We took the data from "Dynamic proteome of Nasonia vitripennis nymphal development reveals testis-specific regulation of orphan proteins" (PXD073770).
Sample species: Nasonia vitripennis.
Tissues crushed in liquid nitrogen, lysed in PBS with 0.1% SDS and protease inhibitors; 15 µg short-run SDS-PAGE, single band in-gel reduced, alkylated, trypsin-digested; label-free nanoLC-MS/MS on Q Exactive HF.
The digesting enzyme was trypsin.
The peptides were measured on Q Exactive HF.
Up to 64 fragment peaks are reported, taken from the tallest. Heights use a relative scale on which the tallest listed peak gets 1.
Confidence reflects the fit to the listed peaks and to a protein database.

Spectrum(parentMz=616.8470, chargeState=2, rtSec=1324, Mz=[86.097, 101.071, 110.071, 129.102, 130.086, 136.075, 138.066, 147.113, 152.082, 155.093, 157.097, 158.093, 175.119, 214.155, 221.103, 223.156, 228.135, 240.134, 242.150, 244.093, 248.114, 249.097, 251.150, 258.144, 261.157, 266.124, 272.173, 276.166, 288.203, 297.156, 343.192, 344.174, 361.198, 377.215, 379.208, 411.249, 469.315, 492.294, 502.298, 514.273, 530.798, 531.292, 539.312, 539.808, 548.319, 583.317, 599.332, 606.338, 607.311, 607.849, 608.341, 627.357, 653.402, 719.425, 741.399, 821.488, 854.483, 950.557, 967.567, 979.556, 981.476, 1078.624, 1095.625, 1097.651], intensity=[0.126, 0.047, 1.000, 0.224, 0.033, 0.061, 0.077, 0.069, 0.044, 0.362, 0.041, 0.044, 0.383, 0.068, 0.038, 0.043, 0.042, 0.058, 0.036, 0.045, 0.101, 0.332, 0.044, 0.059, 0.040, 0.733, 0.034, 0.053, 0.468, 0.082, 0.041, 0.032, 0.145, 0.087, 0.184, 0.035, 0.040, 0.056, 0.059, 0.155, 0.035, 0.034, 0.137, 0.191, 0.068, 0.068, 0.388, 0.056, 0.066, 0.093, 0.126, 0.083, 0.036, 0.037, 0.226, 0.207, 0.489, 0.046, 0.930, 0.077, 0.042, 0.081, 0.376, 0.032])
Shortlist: {"HQILNIHTTR": 0.99}
Modifications: none; Calculated mass: 1231.6786 Da; Cleavages seen: 9 of 9
Annotation: y1 at 175.119; y2 at 276.166; y3 at 377.215; y4 at 514.273; y5 at 627.357; y6 at 741.399; y7 at 854.483; y8 at 967.567; y9 at 1095.625; y9 2+ at 548.319; b2 at 266.124; b3 at 379.208; b4 at 492.294; b5 at 606.338; b6 at 719.425; y1-NH3 at 158.093; y9-H2O 2+ at 539.312; y9-NH3 2+ at 539.808; b2-H2O at 248.114; b2-NH3 at 249.097; b3-H2O at 361.198; internal QI-CO at 214.155; internal IH-CO at 223.156; internal LN at 228.135; internal QI at 242.150; internal IH at 251.150; imm. L/I at 86.097; imm. Q at 101.071; imm. H at 110.071